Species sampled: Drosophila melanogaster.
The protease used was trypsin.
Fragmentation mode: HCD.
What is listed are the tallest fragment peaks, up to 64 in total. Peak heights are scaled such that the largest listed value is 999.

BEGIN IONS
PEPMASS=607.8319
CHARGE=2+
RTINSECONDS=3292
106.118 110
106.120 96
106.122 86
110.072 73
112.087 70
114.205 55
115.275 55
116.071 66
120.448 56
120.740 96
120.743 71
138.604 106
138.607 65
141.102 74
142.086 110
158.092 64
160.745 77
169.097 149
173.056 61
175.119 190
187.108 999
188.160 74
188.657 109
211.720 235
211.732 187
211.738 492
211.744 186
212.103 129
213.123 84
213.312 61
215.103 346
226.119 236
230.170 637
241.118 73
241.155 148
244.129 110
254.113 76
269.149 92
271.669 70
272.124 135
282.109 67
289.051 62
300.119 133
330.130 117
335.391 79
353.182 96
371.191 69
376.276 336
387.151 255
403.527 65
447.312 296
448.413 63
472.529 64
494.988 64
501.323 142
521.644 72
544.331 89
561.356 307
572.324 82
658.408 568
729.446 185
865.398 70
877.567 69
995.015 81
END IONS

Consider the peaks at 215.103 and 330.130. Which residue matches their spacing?
Taking the difference yields 115.027, in agreement with aspartate (D), residue mass 115.027.

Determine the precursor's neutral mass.
In daltons, 1213.649, from (m/z − 1.00728) × 2.

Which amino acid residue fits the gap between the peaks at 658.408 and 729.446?
Gap: 71.038 | Match: alanine (A) | Residue mass: 71.037

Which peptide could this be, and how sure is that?
- DVDGVAPNAK[TMT6plex] | 99%

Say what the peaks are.
  187.108 a2
  215.103 b2
  230.170 cleaved tag
  272.124 internal VDG
  330.130 b3
  371.191 internal VDGV
  376.276 y1
  387.151 b4
  447.312 y2
  544.331 y3-NH3
  561.356 y3
  658.408 y4
  729.446 y5

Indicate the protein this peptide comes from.
Tripeptidyl-peptidase 2 (TppII, Q9V6K1), residues 375 to 384.

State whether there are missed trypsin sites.
None.